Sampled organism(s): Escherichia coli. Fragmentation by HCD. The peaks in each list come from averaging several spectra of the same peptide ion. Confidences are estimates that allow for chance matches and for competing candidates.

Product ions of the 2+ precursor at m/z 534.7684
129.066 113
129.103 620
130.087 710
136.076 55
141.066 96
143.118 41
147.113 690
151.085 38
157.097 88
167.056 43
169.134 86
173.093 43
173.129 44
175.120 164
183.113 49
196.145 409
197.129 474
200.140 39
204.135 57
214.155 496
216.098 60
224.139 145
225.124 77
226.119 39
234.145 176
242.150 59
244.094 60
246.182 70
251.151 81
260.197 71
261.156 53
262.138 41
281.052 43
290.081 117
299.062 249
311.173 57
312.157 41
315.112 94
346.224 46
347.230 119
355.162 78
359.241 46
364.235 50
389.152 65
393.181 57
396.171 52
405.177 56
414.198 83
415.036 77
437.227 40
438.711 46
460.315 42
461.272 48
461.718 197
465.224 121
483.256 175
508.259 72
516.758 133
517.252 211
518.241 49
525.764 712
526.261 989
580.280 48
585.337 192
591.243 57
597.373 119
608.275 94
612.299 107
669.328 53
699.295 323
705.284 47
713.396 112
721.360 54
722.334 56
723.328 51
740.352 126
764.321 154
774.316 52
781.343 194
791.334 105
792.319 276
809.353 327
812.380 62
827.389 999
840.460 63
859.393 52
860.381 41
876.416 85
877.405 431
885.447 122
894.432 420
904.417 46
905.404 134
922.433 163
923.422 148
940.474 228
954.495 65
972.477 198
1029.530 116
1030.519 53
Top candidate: QLSQEGGSLK, carrying a sodium ion in place of a proton (+21.982 Da) at an undetermined site 99%
Protein match: 2-methylcitrate synthase (prpC, P31660)
Residues: 293-302
Organism: Escherichia coli
Fragment ions:
827.389 → y8
526.261 → parent-NH3++
525.764 → parent-H2O++
130.087 → y1-NH3
147.113 → y1
129.103 → y1-H2O
214.155 → a2
894.432 → a9
809.353 → b8
792.319 → b8-NH3
940.474 → y9
781.343 → a8
922.433 → b9
923.422 → b9 13C
224.139 → b2-H2O
905.404 → b9-NH3
740.352 → y7
347.230 → y3
612.299 → y6
791.334 → b8-H2O
608.275 → b5
414.198 → y8++
225.124 → b2-NH3
260.197 → y2
216.098 → SQ internal
242.150 → b2
591.243 → b5-NH3
311.173 → b3-H2O
723.328 → y7-NH3
461.272 → y5
580.280 → a5
705.284 → b7-NH3
904.417 → b9-H2O
312.157 → b3-NH3